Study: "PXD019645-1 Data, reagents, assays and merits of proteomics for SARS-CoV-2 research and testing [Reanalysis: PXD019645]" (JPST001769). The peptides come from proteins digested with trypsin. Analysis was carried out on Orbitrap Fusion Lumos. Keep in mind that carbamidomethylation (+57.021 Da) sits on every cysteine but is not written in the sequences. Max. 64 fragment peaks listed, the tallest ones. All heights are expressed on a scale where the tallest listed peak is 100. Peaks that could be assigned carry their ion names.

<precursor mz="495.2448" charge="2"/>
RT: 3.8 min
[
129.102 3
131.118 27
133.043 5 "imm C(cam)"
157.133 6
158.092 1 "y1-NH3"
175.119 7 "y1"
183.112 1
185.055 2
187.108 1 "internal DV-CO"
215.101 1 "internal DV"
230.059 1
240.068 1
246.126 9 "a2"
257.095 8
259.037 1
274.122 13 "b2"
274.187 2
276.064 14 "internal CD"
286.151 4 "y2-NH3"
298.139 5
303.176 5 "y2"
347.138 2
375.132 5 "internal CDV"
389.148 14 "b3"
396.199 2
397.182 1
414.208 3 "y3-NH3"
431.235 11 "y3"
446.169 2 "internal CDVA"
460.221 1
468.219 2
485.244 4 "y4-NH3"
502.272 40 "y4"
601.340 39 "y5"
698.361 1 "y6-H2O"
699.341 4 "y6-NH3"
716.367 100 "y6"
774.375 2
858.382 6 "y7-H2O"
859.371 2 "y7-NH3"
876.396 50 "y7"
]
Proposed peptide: LCDVAQQR (very strong)
Theoretical neutral mass: 988.4760 Da
Share of listed intensity explained: 83%
Bond coverage: 7 of 7